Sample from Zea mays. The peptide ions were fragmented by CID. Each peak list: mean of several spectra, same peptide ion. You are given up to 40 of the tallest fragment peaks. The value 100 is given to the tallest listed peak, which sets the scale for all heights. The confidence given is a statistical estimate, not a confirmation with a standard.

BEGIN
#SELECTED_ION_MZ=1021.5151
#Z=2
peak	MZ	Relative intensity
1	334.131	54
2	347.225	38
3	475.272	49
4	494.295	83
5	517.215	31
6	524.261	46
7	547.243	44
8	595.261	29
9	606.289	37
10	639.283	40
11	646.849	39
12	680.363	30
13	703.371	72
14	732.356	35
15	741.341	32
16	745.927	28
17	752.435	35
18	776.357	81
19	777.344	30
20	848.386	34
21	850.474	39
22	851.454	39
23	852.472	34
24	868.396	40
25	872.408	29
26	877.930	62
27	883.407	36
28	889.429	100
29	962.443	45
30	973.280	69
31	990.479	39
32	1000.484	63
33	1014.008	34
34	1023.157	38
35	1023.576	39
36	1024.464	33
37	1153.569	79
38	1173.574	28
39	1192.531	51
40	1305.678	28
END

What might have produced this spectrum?
SLSTYSHLTSDGIWFSIK (99%)

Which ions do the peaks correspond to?
m/z 347.23: y3+
m/z 494.30: y4+
m/z 639.28: b6+
m/z 680.36: y5+
m/z 776.36: b7+
m/z 848.39: b15++
m/z 850.47: y7+
m/z 877.93: y15++
m/z 889.43: b8+
m/z 990.48: b9+
m/z 1153.57: y10+
m/z 1192.53: b11+

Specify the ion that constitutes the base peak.
m/z 889.429 is identified as b8+, representing the first 8 residues (SLSTYSHL), charge 1+.

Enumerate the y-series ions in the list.
y3, y4, y5, y7, y10 and y15.